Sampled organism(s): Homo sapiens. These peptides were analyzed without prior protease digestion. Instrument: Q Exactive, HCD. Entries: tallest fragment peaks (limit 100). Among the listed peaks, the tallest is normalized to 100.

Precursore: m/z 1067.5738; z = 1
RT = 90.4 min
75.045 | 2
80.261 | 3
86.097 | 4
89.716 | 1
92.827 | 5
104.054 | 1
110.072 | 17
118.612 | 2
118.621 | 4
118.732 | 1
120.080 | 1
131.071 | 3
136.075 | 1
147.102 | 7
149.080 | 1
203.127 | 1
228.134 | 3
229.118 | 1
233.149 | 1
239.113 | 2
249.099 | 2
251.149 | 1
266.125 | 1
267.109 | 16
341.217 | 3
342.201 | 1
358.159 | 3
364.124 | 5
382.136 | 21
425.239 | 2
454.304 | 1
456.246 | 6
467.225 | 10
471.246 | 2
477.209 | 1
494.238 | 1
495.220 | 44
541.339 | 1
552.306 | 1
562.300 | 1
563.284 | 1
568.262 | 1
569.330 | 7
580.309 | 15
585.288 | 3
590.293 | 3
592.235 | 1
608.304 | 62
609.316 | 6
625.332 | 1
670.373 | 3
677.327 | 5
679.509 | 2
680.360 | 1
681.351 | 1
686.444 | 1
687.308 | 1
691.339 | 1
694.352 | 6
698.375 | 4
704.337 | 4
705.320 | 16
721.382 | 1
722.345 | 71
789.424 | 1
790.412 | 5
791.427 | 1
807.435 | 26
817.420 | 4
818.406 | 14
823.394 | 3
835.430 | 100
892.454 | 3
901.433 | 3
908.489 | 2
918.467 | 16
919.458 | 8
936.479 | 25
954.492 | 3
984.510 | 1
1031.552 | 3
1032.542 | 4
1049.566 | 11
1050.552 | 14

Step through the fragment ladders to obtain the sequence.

The precursor ion at m/z 1067.5738 carries charge 1+, so its neutral mass is 1066.567 Da.

Stepping through the b ions from the N-terminus, beginning from a proton (1.007):
b2 267.109: +266.102 = a gap that fits E + H (order open)
b3 382.136: +115.027 = D
b4 495.220: +113.084 = L/I
b5 608.304: +113.084 = L/I
b6 722.345: +114.041 = N
b7 835.430: +113.085 = L/I
b8 936.479: +101.049 = T
Difference between MH+ less water and the last b ion: 113.08 = L/I

Reading, N- to C-terminus: <gap 266.102>DLLNLTL (unresolved stretches are given as masses). L = Leu or Ile.

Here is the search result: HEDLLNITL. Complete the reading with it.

The gap of 266.102 is HE, calculated 266.102.
Total: 1066.566 Da calculated, 1066.567 Da from the precursor.

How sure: near certain
Assignments: y2 at 233.149, y6 at 686.444, b2 at 267.109, b3 at 382.136, b4 at 495.220, b5 at 608.304, b6 at 722.345, b7 at 835.430, b8 at 936.479, b4-18 at 477.209, b5-18 at 590.293, b6-18 at 704.337, b6-17 at 705.320, b7-18 at 817.420, b7-17 at 818.406, b8-18 at 918.467, b8-17 at 919.458, a2 at 239.113, a4 at 467.225, a5 at 580.309, a6 at 694.352, a7 at 807.435, a8 at 908.489, precursor-18 at 1049.566, precursor-17 at 1050.552, int(LN) at 228.134, int(DL) at 229.118, int(LLN) at 341.217, int(DLL) at 342.201, int(EDL) at 358.159, int(LLNI) at 454.304, int(DLLN) at 456.246, int(EDLL) at 471.246, imm(L/I) at 86.097, imm(H) at 110.072